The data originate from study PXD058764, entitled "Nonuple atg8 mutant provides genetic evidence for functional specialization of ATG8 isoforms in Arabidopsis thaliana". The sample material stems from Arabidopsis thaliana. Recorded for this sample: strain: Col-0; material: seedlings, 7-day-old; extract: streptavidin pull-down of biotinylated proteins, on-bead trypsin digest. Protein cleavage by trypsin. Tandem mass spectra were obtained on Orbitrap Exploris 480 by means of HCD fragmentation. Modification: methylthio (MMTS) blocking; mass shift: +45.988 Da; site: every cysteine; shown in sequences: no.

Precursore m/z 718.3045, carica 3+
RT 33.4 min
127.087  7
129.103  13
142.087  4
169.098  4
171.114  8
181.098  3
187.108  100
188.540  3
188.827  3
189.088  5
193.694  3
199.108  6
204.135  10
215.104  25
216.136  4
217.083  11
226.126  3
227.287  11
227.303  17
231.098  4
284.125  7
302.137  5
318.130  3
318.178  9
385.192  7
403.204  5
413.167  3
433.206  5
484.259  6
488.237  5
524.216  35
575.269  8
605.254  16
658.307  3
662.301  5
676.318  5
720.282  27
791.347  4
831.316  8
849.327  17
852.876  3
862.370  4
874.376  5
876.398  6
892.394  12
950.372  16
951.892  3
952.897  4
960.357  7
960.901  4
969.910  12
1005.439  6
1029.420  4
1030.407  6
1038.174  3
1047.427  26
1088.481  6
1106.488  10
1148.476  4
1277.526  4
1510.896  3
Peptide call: DVSETSKEETPTEN(+0.98)GDDNGK
Match confidence: almost certain, 99%
Next best: none in contention
Mods: deamidation on N14
Elemental formula: C84H133N23O43
Calculated monoisotopic mass: 2151.8928 Da
Precursor error: -0.5 ppm
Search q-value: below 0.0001
Precursor neutral mass: 2151.892 Da
Fragment assignments: 204.135 is y2, 318.178 is y3, 433.206 is y4, 605.254 is y6, 720.282 is y7, 849.327 is y8, 950.372 is y9, 1047.427 is y10, 524.216 is y10 2+, 1148.476 is y11, 1277.526 is y12, 969.910 is y18 2+, 215.104 is b2, 302.137 is b3, 876.398 is b8, 1005.439 is b9, 1106.488 is b10, 129.103 is y1-H2O, 831.316 is y8-H2O, 1029.420 is y10-H2O, 1030.407 is y10-NH3, 960.901 is y18-H2O 2+, 284.125 is b3-H2O, 413.167 is b4-H2O, 1088.481 is b10-H2O, 187.108 is a2, 171.114 is internal TP-CO, 181.098 is internal TP-H2O, 189.088 is internal TS, 199.108 is internal TP, 216.136 is internal SK, 217.083 is internal SE, 231.098 is internal ET, 318.130 is internal SET, 488.237 is internal KEET